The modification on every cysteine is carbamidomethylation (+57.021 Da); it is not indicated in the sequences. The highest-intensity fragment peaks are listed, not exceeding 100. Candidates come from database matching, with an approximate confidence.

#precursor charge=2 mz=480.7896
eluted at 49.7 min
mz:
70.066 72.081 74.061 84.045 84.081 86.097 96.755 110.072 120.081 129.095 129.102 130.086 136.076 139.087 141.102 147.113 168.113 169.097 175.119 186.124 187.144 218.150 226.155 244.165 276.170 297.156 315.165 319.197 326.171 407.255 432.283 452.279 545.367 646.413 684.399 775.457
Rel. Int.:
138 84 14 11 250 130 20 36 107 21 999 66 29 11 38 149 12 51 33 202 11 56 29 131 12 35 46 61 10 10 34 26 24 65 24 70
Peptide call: GKETLLTAK
Reliability: high
Close rivals: none close
Elemental formula: C42H77N11O14
Calculated mass: 959.5651 Da
Precursor mass error: -0.5 ppm
Matched intensity: 76%
Protein match: thioredoxin-disulfide reductase (NADPH) (TRIADDRAFT_19325, B3RJ06)
Location: 141-149
Order not fixed by the main ion series: none
Annotation: {"y1": 147.113, "y2": 218.150, "y3": 319.197, "y4": 432.283, "y5": 545.367, "y6": 646.413, "y7": 775.457, "y8(2+)": 452.279, "b2": 186.124, "b3": 315.165, "y1-18": 129.102, "y1-17": 130.086, "b2-18": 168.113, "b2-17": 169.097, "b3-18": 297.156, "immonium T": 74.061, "immonium E-18": 84.045, "immonium K-17": 84.081, "immonium L/I": 86.097}

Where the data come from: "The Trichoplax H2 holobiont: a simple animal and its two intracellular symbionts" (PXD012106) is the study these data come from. The biological source of the sample is Trichoplax sp. H2. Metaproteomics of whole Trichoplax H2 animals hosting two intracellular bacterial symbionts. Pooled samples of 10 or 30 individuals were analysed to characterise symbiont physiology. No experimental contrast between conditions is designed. Sample details: material: whole animals. Protease: trypsin. Run on Q Exactive, fragmented with HCD.